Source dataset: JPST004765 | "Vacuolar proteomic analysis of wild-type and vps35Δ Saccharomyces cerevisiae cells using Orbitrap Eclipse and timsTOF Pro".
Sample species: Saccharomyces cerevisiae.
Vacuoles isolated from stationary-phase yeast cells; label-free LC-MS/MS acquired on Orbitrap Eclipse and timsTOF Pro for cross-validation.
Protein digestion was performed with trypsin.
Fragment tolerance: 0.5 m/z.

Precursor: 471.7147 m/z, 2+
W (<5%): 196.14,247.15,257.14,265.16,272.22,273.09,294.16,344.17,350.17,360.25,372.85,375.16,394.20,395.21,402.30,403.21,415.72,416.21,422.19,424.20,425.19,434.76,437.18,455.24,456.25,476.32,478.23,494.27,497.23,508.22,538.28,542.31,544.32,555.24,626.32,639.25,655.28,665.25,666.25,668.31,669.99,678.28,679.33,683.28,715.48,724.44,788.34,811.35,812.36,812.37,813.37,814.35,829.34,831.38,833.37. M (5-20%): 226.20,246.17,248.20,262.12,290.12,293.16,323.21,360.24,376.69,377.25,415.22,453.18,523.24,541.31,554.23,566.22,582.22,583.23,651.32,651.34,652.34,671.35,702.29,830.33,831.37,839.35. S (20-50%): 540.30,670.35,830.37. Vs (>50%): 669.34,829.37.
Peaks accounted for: 248.20: y2 +TK | 377.25: y3 +E | 540.30: y4 +Y | 669.34: y5 +E | 829.37: y6 +C[Carbamidomethyl] | 415.22: y6++ | 403.21: b3 +IC[Carbamidomethyl]E | 566.22: b4 +Y | 360.24: y3-NH3 | 523.24: y4-NH3 | 651.34: y5-H2O | 811.35: y6-H2O | 246.17: a2 | 375.16: a3 | 541.31: y4 isotope | 830.33: y6 isotope
Suggested sequence: IC[Carbamidomethyl]EYETK [0.99]
Modified residues: carbamidomethylation on C2 | Molecular formula: C40H63N9O15S | Precursor mass error: -1.7 ppm | Bonds covered: 5 of 6 | Protein match: Ubiquitin ligase-binding protein BUL1 (BUL1, P48524) | Precursor neutral mass: 941.415 Da | Order taken from the database: T6-K7